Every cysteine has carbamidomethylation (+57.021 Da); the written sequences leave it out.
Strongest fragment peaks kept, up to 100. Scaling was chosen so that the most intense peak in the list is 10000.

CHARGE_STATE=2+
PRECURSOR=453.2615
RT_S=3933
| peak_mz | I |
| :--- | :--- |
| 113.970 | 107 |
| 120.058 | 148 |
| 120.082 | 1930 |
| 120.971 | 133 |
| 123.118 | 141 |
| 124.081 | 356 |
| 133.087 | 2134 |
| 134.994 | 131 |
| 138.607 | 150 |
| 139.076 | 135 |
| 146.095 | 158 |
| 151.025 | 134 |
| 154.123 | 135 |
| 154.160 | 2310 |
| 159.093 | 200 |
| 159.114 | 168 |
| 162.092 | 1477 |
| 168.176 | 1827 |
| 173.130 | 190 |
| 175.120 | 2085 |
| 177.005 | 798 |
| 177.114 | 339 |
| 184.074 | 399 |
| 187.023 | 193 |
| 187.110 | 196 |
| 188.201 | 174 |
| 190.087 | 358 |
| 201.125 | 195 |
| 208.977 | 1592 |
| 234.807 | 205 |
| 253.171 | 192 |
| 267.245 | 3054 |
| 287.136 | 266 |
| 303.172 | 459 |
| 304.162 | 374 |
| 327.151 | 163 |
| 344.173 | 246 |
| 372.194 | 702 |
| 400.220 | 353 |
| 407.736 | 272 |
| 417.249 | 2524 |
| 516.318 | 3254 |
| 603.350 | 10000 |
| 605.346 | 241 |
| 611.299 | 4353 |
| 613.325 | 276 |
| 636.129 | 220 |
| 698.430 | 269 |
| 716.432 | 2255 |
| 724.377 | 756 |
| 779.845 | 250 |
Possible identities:
* (+42.01)-FLSVLER, firm, 99%
Chemical formula: C42H68N10O12 | Calculated monoisotopic mass: 904.5018 Da | Mass error: +7.3 ppm | Share of listed intensity explained: 55% | Cleavages seen: 6 of 6 | Stretches of unproven order: none
Annotated peaks:
m/z 120.08: immonium F
m/z 159.11: int(SV-CO)
m/z 162.09: a1
m/z 173.13: int(LS-CO)
m/z 175.12: y1
m/z 187.11: int(SV)
m/z 190.09: b1
m/z 201.13: int(LS)
m/z 287.14: y2-NH3
m/z 303.17: b2
m/z 304.16: y2
m/z 372.19: b3-H2O
m/z 400.22: y3-NH3
m/z 417.25: y3
m/z 516.32: y4
m/z 603.35: y5
m/z 698.43: y6-H2O
m/z 716.43: y6

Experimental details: Organism(s): Homo sapiens. Digestion was done with trypsin. Ion dissociation was performed by HCD.